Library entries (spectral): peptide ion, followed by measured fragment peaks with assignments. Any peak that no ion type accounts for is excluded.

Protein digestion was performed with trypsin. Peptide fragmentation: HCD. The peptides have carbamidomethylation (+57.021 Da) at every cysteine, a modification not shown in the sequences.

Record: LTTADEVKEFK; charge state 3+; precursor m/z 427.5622
120.081	19	F immonium
129.102	58	y(1)-H2O+
130.086	58	y(1)-NH3+
145.097	100	int. TA-CO
147.112	42	y(1)+
173.091	42	int. TA
175.107	48	int. TT-CO
185.091	37	int. TT-H2O
187.144	94	a(2)+
197.129	8	b(2)-H2O+
203.102	31	int. TT
215.138	35	b(2)+
228.172	6	int. VK
245.076	19	int. DE
276.172	6	y(2)-H2O+
288.118	24	int. TAD
294.180	79	y(2)+
316.115	8	int. ADE
325.696	8	y(5)++
344.142	8	int. DEV
381.213	11	y(6)-H2O++
405.211	21	y(3)-H2O+
423.221	26	y(3)+
447.730	26	y(7)++
483.249	62	y(8)++
533.774	67	y(9)++
551.318	42	y(4)+
584.298	45	y(10)++
761.411	12	y(6)-H2O+
779.423	33	y(6)+
894.454	95	y(7)+
965.492	86	y(8)+
Reliability: 99%

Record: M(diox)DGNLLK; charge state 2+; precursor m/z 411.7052
129.102	53	y(1)-H2O+
130.087	47	y(1)-NH3+
136.043	32	a(1)+
147.113	78	y(1)+
172.072	12	int. GN
242.184	5	y(2)-H2O+
251.069	66	a(2)+
260.197	40	y(2)+
279.064	52	b(2)+
285.156	43	int. GNL
287.097	11	int. DGN
336.085	5	b(3)+
373.282	4	y(3)+
400.183	11	int. DGNL
450.128	21	b(4)+
527.315	4	y(5)-NH3+
535.221	4	a(5)+
544.345	100	y(5)+
563.213	19	b(5)+
659.373	59	y(6)+
Reliability: 90%

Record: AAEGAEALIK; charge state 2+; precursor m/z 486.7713
129.102	29	y(1)-H2O+
130.087	15	y(1)-NH3+
143.081	99	b(2)+
147.112	39	y(1)+
169.060	4	int. EG-H2O
173.092	18	int. AE-CO
187.072	5	int. EG
201.087	26	int. AE
240.098	3	int. AEG-H2O
258.109	4	int. AEG
260.195	29	y(2)+
272.125	14	b(3)+
314.170	5	int. EAL
329.146	14	b(4)+
373.281	17	y(3)+
444.316	23	y(4)+
555.341	7	y(5)-H2O+
573.363	16	y(5)+
644.397	13	y(6)+
701.418	100	y(7)+
812.449	17	y(8)-H2O+
830.460	64	y(8)+
901.493	6	y(9)+
Reliability: 99%